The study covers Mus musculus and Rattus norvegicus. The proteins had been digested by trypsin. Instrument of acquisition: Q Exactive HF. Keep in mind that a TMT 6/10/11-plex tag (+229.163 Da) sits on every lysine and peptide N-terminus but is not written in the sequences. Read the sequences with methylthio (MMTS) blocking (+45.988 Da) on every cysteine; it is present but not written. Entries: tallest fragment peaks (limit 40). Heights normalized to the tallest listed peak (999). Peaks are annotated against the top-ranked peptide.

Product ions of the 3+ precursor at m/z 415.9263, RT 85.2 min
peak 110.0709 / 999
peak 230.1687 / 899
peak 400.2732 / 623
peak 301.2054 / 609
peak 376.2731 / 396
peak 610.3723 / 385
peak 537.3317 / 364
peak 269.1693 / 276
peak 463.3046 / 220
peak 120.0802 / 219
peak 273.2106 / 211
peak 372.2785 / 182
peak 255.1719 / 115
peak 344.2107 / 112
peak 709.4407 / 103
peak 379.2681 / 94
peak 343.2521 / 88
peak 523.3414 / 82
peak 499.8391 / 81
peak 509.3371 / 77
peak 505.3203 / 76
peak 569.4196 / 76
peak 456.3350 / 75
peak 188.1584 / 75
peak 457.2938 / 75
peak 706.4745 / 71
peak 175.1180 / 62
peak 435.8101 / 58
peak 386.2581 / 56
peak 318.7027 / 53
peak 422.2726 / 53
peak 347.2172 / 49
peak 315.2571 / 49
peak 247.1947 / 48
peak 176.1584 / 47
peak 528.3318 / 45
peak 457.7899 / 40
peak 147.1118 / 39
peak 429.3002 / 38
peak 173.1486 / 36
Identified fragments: 463.30 y2 +KS, 610.37 y3 +F, 709.44 y4 +V, 301.21 b1 +A, 400.27 b2 +V, 537.33 b3 +H, 269.17 b3++, 318.70 b4++ +V, 273.21 a1, 372.28 a2, 509.34 a3, 110.07 immonium H, 120.08 immonium F, 230.17 whole tag
Sequences that fit:
#1 AVHVFKS (confident)
PTMs: only the fixed ones; Calculated mass: 1244.7647 Da; Error: -6.1 ppm; Cleavages seen: 5 of 6; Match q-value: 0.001; Precursor neutral mass: 1244.757 Da